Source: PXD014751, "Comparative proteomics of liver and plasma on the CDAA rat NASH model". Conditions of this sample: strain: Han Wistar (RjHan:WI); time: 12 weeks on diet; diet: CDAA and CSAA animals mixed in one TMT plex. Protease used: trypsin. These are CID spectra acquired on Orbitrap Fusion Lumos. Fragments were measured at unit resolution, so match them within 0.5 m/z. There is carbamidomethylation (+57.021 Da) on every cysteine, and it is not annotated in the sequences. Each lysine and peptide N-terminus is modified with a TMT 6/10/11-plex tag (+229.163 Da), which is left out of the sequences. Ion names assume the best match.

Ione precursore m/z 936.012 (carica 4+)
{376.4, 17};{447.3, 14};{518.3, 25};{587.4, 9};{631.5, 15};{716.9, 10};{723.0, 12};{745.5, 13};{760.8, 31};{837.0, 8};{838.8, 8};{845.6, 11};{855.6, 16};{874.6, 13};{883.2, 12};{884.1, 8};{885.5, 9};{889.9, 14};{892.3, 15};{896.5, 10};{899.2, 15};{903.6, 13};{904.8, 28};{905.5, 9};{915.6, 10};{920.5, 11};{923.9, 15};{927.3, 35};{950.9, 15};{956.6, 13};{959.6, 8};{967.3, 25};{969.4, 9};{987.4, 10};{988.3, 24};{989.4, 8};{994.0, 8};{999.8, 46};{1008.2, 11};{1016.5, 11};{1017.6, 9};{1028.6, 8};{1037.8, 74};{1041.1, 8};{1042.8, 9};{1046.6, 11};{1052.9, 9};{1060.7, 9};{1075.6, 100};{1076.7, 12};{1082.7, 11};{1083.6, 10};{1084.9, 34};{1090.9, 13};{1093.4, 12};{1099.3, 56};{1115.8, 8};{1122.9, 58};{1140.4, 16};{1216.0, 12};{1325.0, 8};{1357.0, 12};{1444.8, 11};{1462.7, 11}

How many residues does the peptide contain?
The peptide has 28 residues.

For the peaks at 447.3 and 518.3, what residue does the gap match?
With a residue mass of 71.0, alanine (A) matches the gap of 71.0.

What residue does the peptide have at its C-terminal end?
Lysine, i.e. K.

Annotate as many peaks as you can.
376.4: y1
447.3: y2
518.3: y3
631.5: y4
745.5: y5
874.6: y6
1046.6: y8
1462.7: y12
967.3: y14²⁺
1016.5: y15²⁺
838.8: y19³⁺
1090.9: y26³⁺
587.4: b3
1115.8: b8
1444.8: b11
760.8: b16³⁺
999.8: b23³⁺
1037.8: b24³⁺
1075.6: b25³⁺
1099.3: b26³⁺
1122.9: b27³⁺
1028.6: y8-H2O
959.6: a6
855.6: b13²⁺ or b19³⁺
1084.9: y16²⁺ or y26-H2O³⁺
1140.4: b16²⁺ or y17-H2O²⁺

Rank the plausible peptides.
LEDTLWAGLTDQHVKLPMGMTAENLAAK
Estimated confidence: almost certain

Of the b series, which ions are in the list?
b3, b8, b11, b16, b23, b24, b25, b26 and b27.

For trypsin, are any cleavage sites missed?
Yes: after K15 (1 in all).

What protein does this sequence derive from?
3-ketoacyl-CoA thiolase, mitochondrial (Acaa2, P13437), residues 144 to 171.

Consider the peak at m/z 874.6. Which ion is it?
The ion observed at m/z 874.6 is y6. It represents the last 6 residues (ENLAAK), charge 1+.